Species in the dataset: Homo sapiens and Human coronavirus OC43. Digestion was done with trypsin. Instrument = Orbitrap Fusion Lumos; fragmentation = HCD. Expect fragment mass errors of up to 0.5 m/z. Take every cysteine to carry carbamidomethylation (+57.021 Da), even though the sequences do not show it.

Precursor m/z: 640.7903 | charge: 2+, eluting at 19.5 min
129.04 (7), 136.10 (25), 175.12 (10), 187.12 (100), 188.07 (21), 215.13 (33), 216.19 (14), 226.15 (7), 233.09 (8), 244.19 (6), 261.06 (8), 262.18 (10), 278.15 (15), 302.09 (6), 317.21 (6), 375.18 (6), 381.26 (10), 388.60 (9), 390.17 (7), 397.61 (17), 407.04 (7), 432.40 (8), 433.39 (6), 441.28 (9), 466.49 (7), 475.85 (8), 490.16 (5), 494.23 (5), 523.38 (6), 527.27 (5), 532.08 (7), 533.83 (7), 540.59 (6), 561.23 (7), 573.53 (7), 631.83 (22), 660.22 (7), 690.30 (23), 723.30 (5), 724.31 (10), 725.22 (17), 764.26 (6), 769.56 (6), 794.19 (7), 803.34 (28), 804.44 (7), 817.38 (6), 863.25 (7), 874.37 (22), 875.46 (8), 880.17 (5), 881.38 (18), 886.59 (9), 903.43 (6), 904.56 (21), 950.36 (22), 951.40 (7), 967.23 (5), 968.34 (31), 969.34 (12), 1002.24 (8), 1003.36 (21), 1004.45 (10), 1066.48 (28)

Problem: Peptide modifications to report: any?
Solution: No modification to report.

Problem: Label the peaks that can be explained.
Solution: y1 = 175.12, y3 = 317.21, y5 = 561.23, y6 = 690.30, y7 = 803.34, y8 = 874.37, y9 = 1003.36, b2 = 278.15, b3 = 407.04, b2-NH3 = 261.06, b3-NH3 = 390.17, precursor-H2O(2+) = 631.83, y7 isotope = 804.44, y8 isotope = 875.46, y9 isotope = 1004.45

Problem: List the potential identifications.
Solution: YNEALEEDAAR
Estimated confidence: confident
Not ruled out: nothing close

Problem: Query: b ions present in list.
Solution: b2 and b3.

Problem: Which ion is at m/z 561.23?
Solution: m/z 561.23: y5, the last 5 residues (EDAAR), charge 1+.

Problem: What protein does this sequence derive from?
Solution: Melanoma-associated antigen E1 (MAGEE1, Q9HCI5, Homo sapiens), residues 687 to 697.

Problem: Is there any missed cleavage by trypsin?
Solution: No missed cleavages.